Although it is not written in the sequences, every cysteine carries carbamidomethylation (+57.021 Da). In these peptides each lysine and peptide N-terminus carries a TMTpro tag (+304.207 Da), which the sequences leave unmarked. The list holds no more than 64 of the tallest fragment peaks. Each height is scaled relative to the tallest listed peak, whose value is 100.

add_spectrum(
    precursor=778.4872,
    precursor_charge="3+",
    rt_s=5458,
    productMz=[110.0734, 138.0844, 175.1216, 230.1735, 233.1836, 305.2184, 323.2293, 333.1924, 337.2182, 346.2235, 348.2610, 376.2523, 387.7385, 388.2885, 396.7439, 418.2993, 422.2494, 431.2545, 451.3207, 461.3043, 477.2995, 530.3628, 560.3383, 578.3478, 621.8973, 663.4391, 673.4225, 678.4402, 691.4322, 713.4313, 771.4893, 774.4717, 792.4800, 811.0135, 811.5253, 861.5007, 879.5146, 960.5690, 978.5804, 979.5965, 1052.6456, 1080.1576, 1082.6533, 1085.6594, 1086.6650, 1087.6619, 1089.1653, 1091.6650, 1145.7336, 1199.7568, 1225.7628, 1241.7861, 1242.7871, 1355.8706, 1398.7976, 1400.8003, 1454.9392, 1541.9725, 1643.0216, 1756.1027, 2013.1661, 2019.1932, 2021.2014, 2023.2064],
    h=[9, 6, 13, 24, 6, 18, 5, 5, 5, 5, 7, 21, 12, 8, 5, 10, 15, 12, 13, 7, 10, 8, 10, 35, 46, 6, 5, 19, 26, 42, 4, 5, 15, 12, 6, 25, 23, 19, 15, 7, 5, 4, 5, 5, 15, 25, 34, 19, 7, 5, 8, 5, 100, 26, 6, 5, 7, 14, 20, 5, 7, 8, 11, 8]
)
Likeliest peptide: ATTITSVLPKPALVASR
Chance of being right: 0.99
Modifications: only the fixed ones
Molecular formula: C93[13C]14H187N23[15N]4O29
Mass error: +2.5 ppm
Matched intensity: 65%
Cleavages seen: 12 of 16
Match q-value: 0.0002
Protein: Carbamoyl-phosphate synthase [ammonia], mitochondrial (CPS1, P31327)
Precursor neutral mass: 2332.440 Da
Residues whose order the peaks leave open: P11-V14, A15-S16
Ion assignments: y1 (175.1216) | y3 (333.1924) | a1 (348.2610) | b1 (376.2523) | b2 (477.2995) | int PK (530.3628) | b3-H2O (560.3383) | b3 (578.3478) | y9^2 (621.8973) | a4 (663.4391) | b4-H2O (673.4225) | y10^2 (678.4402) | b4 (691.4322) | y7 (713.4313) | y12^2 (771.4893) | b5-H2O (774.4717) | b5 (792.4800) | b10^2 (811.0135) | b6-H2O (861.5007) | b6 (879.5146) | b7-H2O (960.5690) | b7 (978.5804) | y16^2 (979.5965) | b8 (1091.6650) | y8 (1145.7336) | y9-NH3 (1225.7628) | y9 (1242.7871) | y10 (1355.8706) | y11 (1454.9392) | y12 (1541.9725) | y13 (1643.0216) | y14 (1756.1027)

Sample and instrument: Host proteins cross-linked to influenza A haemagglutinin were knocked down by siRNA in A549 cells, and the effect on the host proteome and on haemagglutinin glycosylation after infection was measured. Full proteome and glycopeptide-enriched samples were TMT-labelled, pooled and pre-fractionated before LC-MS/MS; these runs are full-proteome fractions of one TMT set. The sample: organism: Homo sapiens; influenza A virus; strain: A549; material: cells; fraction: F13. Protease for the digest: trypsin. Note that fragmentation was by HCD.